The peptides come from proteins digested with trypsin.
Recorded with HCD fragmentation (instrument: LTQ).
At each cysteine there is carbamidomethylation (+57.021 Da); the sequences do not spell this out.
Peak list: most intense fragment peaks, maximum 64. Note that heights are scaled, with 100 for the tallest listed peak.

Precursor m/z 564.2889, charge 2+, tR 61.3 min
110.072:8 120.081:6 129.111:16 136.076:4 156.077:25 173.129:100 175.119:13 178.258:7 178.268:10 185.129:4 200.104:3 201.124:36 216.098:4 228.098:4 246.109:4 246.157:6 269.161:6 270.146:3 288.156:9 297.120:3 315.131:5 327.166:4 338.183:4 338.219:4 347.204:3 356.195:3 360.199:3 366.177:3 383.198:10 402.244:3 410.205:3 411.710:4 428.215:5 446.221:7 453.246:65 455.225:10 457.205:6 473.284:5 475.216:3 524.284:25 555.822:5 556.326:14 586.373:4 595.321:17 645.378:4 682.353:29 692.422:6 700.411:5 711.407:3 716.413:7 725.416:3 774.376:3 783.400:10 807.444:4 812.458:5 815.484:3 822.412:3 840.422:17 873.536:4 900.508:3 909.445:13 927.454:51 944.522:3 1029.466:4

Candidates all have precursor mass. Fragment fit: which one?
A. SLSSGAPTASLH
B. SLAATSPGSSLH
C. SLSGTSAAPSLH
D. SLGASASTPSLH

Answer: C (SLSGTSAAPSLH).

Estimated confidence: firm
Assigned peaks:
- a2, 173.129
- y4, 453.246
- y10, 927.454
- b2, 201.124
- y7, 682.353
- y5, 524.284
- y1, 156.077
- y9, 840.422
- y6, 595.321
- y10-H2O, 909.445
- y10-H2O^2, 455.225
- y8-H2O^2, 383.198
- y8, 783.400
- b3, 288.156
- imm. H, 110.072
- b5, 446.221
- y2, 269.161
- b5-H2O, 428.215
- y9-H2O^2, 411.710
- internal-SGT, 246.109
- y3-H2O, 338.183
- internal-SGT-H2O, 228.098
- b4-H2O, 327.166
- y9-H2O, 822.412
- y3, 356.195
- b3-H2O, 270.146